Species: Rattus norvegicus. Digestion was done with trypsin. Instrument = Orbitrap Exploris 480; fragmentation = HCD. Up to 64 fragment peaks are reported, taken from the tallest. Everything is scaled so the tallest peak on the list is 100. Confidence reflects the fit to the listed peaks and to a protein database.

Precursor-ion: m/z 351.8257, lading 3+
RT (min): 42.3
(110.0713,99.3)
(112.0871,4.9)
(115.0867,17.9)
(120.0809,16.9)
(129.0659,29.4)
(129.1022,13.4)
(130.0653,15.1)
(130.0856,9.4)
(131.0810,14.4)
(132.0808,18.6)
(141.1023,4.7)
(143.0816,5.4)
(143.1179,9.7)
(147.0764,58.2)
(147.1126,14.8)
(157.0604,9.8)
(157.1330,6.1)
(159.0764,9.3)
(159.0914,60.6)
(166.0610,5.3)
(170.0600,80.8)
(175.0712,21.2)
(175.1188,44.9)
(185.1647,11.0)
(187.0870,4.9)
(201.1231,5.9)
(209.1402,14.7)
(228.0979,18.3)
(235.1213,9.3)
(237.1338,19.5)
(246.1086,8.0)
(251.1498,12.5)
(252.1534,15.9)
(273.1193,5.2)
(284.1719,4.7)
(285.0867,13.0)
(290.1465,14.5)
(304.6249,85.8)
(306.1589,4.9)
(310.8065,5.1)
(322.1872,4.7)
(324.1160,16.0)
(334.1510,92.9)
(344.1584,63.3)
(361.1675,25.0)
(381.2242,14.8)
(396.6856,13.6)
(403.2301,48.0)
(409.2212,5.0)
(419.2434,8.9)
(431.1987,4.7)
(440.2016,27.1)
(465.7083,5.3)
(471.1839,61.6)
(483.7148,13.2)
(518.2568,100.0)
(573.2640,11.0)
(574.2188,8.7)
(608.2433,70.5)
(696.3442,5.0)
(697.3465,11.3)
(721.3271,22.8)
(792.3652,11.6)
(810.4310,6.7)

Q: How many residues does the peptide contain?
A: Peptide length = 9 residues.

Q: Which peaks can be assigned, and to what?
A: 175.1188 is y1 +R, 324.1160 is y2 +C(+45.99), 471.1839 is y3 +F, 608.2433 is y4 +H, 304.6249 is y4^2+, 721.3271 is y5 +L, 361.1675 is y5^2+, 792.3652 is y6 +A, 396.6856 is y6^2+, 440.2016 is y7^2+ +S, 483.7148 is y8^2+ +S, 175.0712 is b2 +SS, 431.1987 is y7-H2O^2+, 157.0604 is b2-H2O, 147.0764 is a2, 131.0810 is SA-CO internal, 159.0764 is SA internal, 228.0979 is SSA-H2O internal, 246.1086 is SSA internal, 251.1498 is LH internal, 322.1872 is ALH internal, 409.2212 is SALH internal, 110.0713 is imm(H), 112.0871 is imm(R-NH3), 120.0809 is imm(F)

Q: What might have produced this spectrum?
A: SSSALHFC(+45.99)R
Chance of being right: 99%
Alternatives: none

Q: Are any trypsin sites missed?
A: No, none.

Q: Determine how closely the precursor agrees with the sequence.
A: Theoretical m/z = 351.8250, thus error = +2.0 ppm.